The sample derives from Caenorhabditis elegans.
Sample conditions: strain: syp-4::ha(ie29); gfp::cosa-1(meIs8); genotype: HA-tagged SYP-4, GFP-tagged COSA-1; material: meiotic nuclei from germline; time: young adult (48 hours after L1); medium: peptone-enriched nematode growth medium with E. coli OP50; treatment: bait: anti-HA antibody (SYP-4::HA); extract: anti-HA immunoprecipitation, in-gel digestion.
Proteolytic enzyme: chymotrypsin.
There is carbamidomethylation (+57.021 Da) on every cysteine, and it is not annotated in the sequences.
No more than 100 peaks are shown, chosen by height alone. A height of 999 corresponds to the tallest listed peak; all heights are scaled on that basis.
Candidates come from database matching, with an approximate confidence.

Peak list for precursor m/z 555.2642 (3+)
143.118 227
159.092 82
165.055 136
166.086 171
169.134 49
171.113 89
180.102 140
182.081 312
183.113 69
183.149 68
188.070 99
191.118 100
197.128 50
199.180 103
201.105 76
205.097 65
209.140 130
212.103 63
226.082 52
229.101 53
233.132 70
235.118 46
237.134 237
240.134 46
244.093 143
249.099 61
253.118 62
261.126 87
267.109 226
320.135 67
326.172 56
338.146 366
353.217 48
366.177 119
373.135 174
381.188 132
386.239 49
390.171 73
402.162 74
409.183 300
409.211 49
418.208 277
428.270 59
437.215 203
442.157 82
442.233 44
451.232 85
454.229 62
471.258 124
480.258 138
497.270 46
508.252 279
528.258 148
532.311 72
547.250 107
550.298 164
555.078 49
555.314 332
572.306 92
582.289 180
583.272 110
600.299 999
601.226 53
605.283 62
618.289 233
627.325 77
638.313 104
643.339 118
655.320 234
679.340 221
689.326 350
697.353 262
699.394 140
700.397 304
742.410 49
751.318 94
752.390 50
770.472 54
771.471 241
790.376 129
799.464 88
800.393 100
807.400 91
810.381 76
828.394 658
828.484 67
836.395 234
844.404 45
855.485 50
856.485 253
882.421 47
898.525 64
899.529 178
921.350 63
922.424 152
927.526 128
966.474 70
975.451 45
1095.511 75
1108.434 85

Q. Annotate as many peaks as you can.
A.
- 182.081: y1 +Y
- 418.208: y3 +HV
- 547.250: y4 +E
- 618.289: y5 +A
- 689.326: y6 +A
- 836.395: y7 +F
- 471.258: b4
- 600.299: b5 +E
- 697.353: b6 +P
- 828.394: b7 +M
- 454.229: b4-NH3
- 582.289: b5-H2O
- 583.272: b5-NH3
- 679.340: b6-H2O
- 810.381: b7-H2O
- 572.306: a5
- 800.393: a7
- 320.135: internal AEH-H2O
- 338.146: internal AEH
- 366.177: internal EHV
- 373.135: internal NEE
- 409.183: internal AAEH
- 437.215: internal AEHV

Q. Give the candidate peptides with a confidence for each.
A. KVNEEPMFAAEHVY (confidence 99%)

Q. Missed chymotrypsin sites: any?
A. 1; cleavage was missed after F8.

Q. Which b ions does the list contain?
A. b4, b5, b6 and b7.